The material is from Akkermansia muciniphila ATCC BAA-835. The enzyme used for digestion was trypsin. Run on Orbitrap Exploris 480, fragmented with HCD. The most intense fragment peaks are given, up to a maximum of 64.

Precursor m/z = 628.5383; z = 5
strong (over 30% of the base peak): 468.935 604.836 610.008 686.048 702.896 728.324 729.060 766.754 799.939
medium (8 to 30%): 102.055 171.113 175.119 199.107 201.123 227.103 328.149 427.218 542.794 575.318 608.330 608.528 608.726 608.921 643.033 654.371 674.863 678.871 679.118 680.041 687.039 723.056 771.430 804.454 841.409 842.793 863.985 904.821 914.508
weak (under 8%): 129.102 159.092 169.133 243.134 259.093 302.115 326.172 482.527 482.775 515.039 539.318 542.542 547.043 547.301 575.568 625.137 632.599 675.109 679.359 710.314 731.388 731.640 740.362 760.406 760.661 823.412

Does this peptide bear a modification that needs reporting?
No modification to report.

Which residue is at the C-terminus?
Arginine, symbol R.

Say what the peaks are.
* 175.119 = y1 +R
* 482.775 = y8++
* 539.318 = y9++ +L
* 604.836 = y10++ +M
* 654.371 = y11++ +V
* 702.896 = y12++ +P
* 468.935 = y12+++
* 771.430 = y13++ +H
* 799.939 = y14++ +G
* 863.985 = y15++ +K
* 914.508 = y16++ +T
* 610.008 = y16+++
* 643.033 = y17+++ +V
* 686.048 = y18+++ +E
* 729.060 = y19+++ +E
* 766.754 = y20+++ +L
* 804.454 = y21+++ +I
* 842.793 = y22+++ +D
* 904.821 = y23+++ +W
* 608.330 = y26^5 +PEV
* 199.107 = b2 +TP
* 328.149 = b3 +E
* 427.218 = b4 +V
* 728.324 = b6 +WD
* 841.409 = b7 +I
* 710.314 = b6-H2O
* 171.113 = a2
* 625.137 = precursor-NH3^5
* 201.123 = VT internal
* 227.103 = PE internal
* 243.134 = LE internal
* 259.093 = EE internal
* 302.115 = WD internal
* 326.172 = PEV internal
* 740.362 = PEVWDI internal
* 102.055 = imm E
* 159.092 = imm W
* 608.528 = y26^5 13C
* 608.726 = y26^5 13C2

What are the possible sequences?
TPEVWDILEEVTKGHPVMLNRAPTLHR - firm